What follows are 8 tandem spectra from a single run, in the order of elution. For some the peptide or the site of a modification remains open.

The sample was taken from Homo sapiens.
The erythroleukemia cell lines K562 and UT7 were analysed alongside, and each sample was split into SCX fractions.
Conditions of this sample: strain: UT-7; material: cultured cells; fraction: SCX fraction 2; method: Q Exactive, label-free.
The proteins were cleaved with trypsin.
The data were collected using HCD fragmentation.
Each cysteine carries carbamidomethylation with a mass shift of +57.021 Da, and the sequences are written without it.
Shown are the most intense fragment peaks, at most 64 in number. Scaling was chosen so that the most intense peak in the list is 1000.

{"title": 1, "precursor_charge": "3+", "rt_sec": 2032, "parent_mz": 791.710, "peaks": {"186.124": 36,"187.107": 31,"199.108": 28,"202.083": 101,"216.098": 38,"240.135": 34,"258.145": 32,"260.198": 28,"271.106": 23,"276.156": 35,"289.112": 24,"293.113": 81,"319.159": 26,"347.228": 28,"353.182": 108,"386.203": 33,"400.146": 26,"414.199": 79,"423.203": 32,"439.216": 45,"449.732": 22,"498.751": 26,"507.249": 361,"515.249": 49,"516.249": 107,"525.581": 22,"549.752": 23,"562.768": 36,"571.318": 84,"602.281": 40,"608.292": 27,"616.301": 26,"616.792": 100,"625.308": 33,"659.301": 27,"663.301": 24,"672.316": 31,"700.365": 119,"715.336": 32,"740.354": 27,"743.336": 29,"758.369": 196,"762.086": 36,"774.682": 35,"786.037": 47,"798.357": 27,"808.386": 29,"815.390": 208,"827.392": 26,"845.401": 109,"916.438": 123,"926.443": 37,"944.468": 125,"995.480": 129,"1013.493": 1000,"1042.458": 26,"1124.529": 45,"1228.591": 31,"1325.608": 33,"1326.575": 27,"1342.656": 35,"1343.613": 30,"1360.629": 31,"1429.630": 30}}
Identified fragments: 1013.493 [y9+]; 507.249 [y9++]; 815.390 [y7+]; 758.369 [b8+]; 995.480 [y9-H2O+]; 944.468 [b10+]; 916.438 [y8+]; 700.365 [y6+]; 845.401 [b9+]; 516.249 [b11++]; 202.083 [internal SN]; 616.792 [b13++]; 571.318 [y5+]; 414.199 [b9-H2O++]; 515.249 [b5+]; 786.037 [prec-NH3+++]; 1124.529 [y10-NH3+]; 602.281 [b6+]; 216.098 [internal SQ]; 926.443 [b10-H2O+]; 186.124 [internal GK]; 562.768 [y10-NH3++]; 240.135 [b3-NH3+]; 1325.608 [y12-NH3+]; 386.203 [b4+]; 258.145 [internal KE]; 715.336 [y13++]; 423.203 [b9++]; 1360.629 [b14+]; 1228.591 [y11+]; 672.316 [b14-NH3++]; 187.107 [internal VS]; 1343.613 [b14-NH3+]; 808.386 [y15++]; 260.198 [y2+]; 347.228 [y3+]; 199.108 [internal PT]; 659.301 [b7+]; 740.354 [b8-H2O+]; 798.357 [y7-NH3+]; 827.392 [b9-H2O+]; 663.301 [y12-NH3++]; 289.112 [internal SNS]; 271.106 [internal SNS-H2O]
Likeliest peptide: AGKEESGVSVSNSQPTN[Deamidated]ESHSIK
How sure: 0.99
Formula: C96H157N29O41 | Backbone bonds with an ion: 17 of 22

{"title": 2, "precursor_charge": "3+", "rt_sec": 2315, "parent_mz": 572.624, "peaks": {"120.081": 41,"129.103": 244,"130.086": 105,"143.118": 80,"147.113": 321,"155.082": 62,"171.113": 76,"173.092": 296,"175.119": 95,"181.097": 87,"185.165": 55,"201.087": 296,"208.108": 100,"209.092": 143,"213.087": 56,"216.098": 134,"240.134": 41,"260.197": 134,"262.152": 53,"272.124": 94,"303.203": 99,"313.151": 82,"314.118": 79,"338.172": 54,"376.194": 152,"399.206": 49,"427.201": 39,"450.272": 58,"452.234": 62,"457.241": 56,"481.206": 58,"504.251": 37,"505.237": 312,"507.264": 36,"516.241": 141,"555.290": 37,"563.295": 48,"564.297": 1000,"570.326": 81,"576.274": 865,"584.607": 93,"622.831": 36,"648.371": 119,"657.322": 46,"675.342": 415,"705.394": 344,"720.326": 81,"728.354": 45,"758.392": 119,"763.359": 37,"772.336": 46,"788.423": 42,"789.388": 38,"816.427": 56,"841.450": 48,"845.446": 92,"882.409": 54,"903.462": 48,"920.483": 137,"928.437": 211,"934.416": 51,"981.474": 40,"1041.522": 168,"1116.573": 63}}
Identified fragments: 576.274 [y5+]; 675.342 [y6+]; 505.237 [y4+]; 201.087 [b2+]; 173.092 [a2+]; 928.437 [b10+]; 1041.522 [b11+]; 376.194 [y3+]; 758.392 [y15++]; 175.119 [y1+]; 272.124 [b3+]; 845.446 [y8+]; 143.118 [internal GL-CO]; 171.113 [internal GL]; 1116.573 [y11+]; 338.172 [y6++]; 262.152 [y2+]; 657.322 [b7+]; 788.423 [y7+]; 622.831 [y12++]
Likeliest peptide: AEAAEKGDVGLVAENSR
How sure: 0.99
Formula: C70H118N22O28 | Backbone bonds with an ion: 13 of 16

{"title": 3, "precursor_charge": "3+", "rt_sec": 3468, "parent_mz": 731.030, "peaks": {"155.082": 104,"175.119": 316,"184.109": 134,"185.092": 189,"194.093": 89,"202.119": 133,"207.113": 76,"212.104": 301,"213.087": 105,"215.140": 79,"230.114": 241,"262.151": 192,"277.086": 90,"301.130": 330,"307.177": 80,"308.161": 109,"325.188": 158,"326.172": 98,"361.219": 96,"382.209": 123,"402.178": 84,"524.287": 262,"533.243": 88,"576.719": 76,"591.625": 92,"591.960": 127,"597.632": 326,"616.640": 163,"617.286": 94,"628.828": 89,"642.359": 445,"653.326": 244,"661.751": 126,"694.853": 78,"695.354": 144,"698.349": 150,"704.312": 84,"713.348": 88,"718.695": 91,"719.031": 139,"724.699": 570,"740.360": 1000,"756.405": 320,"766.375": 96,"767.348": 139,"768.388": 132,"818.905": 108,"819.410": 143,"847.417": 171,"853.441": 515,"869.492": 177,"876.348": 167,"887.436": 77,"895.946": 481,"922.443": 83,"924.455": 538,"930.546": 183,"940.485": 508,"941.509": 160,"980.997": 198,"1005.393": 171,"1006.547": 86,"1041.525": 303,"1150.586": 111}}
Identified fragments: 724.699 [prec-H2O+++]; 924.455 [y17++]; 895.946 [y16++]; 642.359 [y5+]; 756.405 [y6+]; 175.119 [y1+]; 212.104 [b2-H2O+]; 230.114 [b2+]; 980.997 [y18++]; 869.492 [y7+]; 847.417 [y15++]; 616.640 [y17+++]; 325.188 [b3-H2O+]; 695.354 [y12-NH3++]; 819.410 [y14++ isotope]; 767.348 [b8-NH3+]; 202.119 [a2+]; 768.388 [y13++]; 382.209 [b4-H2O+]; 1150.586 [y10+]; 818.905 [y14++]; 213.087 [b2-NH3+]; 155.082 [internal GP]; 326.172 [b3-NH3+]; 766.375 [b8-H2O+]; 1006.547 [y8+]; 215.140 [internal TL]; 694.853 [y12-H2O++]; 887.436 [y16-NH3++]
Likeliest peptide: QTLGPGTEQQGSHLNPEQLR picked at isotope +1
How sure: 0.90
Formula: C91H148N30O33 | Backbone bonds with an ion: 12 of 19

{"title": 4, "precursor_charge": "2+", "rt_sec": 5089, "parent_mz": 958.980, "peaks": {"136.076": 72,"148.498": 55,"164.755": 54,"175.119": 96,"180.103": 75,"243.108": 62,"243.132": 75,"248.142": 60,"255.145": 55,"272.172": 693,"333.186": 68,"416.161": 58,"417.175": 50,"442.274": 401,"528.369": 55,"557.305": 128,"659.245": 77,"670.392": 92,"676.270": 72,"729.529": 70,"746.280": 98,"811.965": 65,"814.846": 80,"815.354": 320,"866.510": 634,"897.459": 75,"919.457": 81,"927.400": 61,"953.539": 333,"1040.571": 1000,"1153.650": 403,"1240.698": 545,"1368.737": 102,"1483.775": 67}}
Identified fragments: 1040.571 [y10+]; 272.172 [y2+]; 866.510 [y8+]; 1240.698 [y12+]; 1153.650 [y11+]; 442.274 [y4+]; 953.539 [y9+]; 557.305 [y5+]; 1368.737 [y13+]; 746.280 [b8-NH3+]; 175.119 [y1+]; 670.392 [y6+]; 659.245 [b7-NH3+]; 676.270 [b7+]; 243.108 [internal NQ]; 416.161 [b5-H2O+]; 255.145 [y2-NH3+]; 417.175 [internal SSNQ]
Likeliest peptide: AGMSSNQSISSPVLDAVPR picked at isotope +1
How sure: 0.85
Runners-up: AGMSSN[Deamidated]QSISSPVLDAVPR 0.05
The extra dalton could be deamidation or an isotope peak.
Formula: C79H134N24O29S | Backbone bonds with an ion: 11 of 18

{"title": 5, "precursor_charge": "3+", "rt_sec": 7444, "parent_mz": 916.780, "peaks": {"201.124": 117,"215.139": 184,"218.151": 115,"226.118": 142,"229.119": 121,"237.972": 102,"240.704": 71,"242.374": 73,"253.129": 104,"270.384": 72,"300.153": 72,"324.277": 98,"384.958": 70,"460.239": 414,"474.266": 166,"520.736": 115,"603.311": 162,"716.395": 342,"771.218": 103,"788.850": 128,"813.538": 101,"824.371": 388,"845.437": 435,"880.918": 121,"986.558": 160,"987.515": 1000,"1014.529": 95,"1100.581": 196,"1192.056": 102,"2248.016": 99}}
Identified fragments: 987.515 [y11+]; 845.437 [y9+]; 824.371 [b15++]; 716.395 [y8+]; 1100.581 [y12+]; 474.266 [y6+]; 603.311 [y7+]; 226.118 [b2-NH3+]; 788.850 [b14++]; 880.918 [b16++]; 229.119 [internal DI]; 201.124 [y2-NH3+]; 218.151 [y2+]
Likeliest peptide: NKSEDSTKDDIDLDALAAEIEGAGAAK picked at isotope +1
How sure: 0.90
Formula: C113H187N31O48 | Backbone bonds with an ion: 8 of 26

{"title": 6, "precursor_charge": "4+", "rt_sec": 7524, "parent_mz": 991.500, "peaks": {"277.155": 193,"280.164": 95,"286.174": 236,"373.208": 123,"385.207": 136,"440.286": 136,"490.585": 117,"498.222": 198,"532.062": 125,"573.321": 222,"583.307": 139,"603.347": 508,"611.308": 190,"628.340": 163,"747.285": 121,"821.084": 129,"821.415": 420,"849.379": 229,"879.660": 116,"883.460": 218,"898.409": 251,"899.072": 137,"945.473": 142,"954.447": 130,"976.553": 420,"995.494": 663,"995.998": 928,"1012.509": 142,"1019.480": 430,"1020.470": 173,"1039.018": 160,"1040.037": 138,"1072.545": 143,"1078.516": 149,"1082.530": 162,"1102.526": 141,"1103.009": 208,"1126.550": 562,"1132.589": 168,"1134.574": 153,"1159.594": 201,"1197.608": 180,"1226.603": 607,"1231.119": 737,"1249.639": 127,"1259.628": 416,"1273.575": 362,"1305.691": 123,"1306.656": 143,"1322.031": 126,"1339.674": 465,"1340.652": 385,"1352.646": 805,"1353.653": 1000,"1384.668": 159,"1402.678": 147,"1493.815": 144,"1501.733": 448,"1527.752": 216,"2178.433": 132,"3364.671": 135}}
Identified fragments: 995.998 [y18++ isotope]; 1231.119 [y23++]; 995.494 [y18++]; 1339.674 [y12+]; 1501.733 [b15+]; 821.415 [y23+++ isotope]; 898.409 [b9-H2O+]; 286.174 [b3+]; 1082.530 [y20++]; 1039.018 [y19++]; 1384.668 [b14-H2O+]; 1402.678 [b14+]; 583.307 [b6-H2O+]; 385.207 [internal PLSS]; 440.286 [y4+]; 821.084 [y23+++]; 373.208 [b4+]
Likeliest peptide: SVVSDLEADDVKGSVPLSSSPPATHFPDETEITNPVPK picked at isotope +1
How sure: 0.60
Runners-up: other 0.40

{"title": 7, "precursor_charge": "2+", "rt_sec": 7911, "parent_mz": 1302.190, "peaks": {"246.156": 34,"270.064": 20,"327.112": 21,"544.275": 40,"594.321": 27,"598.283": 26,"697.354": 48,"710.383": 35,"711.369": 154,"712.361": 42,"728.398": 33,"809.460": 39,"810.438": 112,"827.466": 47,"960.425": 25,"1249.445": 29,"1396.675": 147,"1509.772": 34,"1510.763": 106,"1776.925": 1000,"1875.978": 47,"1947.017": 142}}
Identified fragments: 1776.925 [y16+]; 711.369 [b8-NH3+]; 1396.675 [y12+]; 1947.017 [y18+]; 810.438 [b9-NH3+]; 1875.978 [y17+]; 827.466 [b9+]; 544.275 [b6+]; 809.460 [b9-H2O+]; 710.383 [b8-H2O+]; 246.156 [y2+]; 1509.772 [y13+]; 728.398 [b8+]
Likeliest peptide: GNTASLIAVPAVLPSFTPYVEETAR
How sure: 0.90
Formula: C118H187N29O37 | Backbone bonds with an ion: 7 of 24

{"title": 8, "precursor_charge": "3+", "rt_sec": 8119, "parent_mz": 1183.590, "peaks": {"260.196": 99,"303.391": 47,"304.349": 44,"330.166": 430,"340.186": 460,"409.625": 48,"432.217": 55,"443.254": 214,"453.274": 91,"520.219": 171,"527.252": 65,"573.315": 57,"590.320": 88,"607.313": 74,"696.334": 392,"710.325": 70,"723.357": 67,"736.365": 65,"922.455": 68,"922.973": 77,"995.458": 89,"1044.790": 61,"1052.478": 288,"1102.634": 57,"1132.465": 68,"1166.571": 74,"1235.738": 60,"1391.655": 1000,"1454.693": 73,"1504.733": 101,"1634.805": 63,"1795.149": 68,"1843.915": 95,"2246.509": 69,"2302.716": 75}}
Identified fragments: 1391.655 [y12+]; 340.186 [internal EPL]; 330.166 [b3+]; 696.334 [y12++]; 1052.478 [y9+]; 443.254 [b4+]; 1504.733 [y13+]; 260.196 [y2+]; 1843.915 [y16+]; 453.274 [internal PLEL]; 995.458 [y8+]; 590.320 [b5+]; 607.313 [y5+]; 922.455 [y16++]; 736.365 [y6+]
Likeliest peptide: SELLFPSDVQTLSTGEPLELPELGCVEMTDLK picked at isotope +1
How sure: 0.90
Formula: C155H251N35O55S2 | Backbone bonds with an ion: 11 of 31